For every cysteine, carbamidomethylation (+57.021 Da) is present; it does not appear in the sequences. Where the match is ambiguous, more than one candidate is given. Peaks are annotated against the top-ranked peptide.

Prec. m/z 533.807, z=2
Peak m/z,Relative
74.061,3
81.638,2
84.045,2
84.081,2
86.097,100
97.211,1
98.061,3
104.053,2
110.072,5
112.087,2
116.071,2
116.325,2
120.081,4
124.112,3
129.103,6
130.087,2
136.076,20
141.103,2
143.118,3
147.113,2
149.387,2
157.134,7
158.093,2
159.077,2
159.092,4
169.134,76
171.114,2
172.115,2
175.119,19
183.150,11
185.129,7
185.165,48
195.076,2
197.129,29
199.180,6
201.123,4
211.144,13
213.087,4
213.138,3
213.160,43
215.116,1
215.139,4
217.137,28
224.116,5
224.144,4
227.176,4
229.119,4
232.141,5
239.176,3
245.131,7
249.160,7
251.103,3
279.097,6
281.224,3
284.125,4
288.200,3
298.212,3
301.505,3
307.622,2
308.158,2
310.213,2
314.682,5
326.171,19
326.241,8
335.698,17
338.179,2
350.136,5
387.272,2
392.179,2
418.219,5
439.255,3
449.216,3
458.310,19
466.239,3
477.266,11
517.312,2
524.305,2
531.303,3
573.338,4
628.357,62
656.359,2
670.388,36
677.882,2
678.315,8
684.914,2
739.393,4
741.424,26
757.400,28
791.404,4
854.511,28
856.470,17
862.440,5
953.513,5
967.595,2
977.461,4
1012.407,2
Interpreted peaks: 175.119 y1 +R; 232.141 y2 +G; 418.219 y3 +W; 531.303 y4 +L; 628.357 y5 +P; 314.682 y5(2+); 757.400 y6 +E; 856.470 y7 +V; 953.513 y8 +P; 477.266 y8(2+); 211.144 b2 +IP; 310.213 b3 +V; 439.255 b4 +E; 158.093 y1-17; 215.116 y2-17; 739.393 y6-18; 183.150 a2; 308.158 PVE-18 internal; 326.171 PVE internal; 84.045 immonium E-18; 86.097 immonium L/I; 112.087 immonium R-17; 159.092 immonium W
Proposed peptide: IPVEPLWGR (prob. 99%)
Mods: none
Molecular formula: C51H79N13O12
Share of listed intensity explained: 36%
Bonds covered: 8 of 8
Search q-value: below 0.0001
Source protein: Acyl-CoA thioesterase II (OGH68_04575, A0ABY6I4K4)
Position in protein: 216-224
Protein's organism: Streptomyces peucetius
Precursor neutral mass: 1065.599 Da
Probable second peptide in the scan: VLIAPDAVLR, charge 2, m/z 533.84; its peaks: 213.160 b2; 326.241 b3; 387.272 y3; 458.310 y4; 573.338 y5; 670.388 y6; 741.424 y7; 854.511 y8; 967.595 y9

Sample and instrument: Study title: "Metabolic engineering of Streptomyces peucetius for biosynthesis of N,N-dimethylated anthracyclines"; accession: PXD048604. The sample comes from Streptomyces peucetius subsp. caesius. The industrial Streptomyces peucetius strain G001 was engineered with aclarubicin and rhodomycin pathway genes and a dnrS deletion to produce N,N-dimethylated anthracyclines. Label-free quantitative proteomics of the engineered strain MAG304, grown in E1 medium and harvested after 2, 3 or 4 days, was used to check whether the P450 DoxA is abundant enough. Enzyme: trypsin. Which instrument and fragmentation? Q Exactive HF and HCD.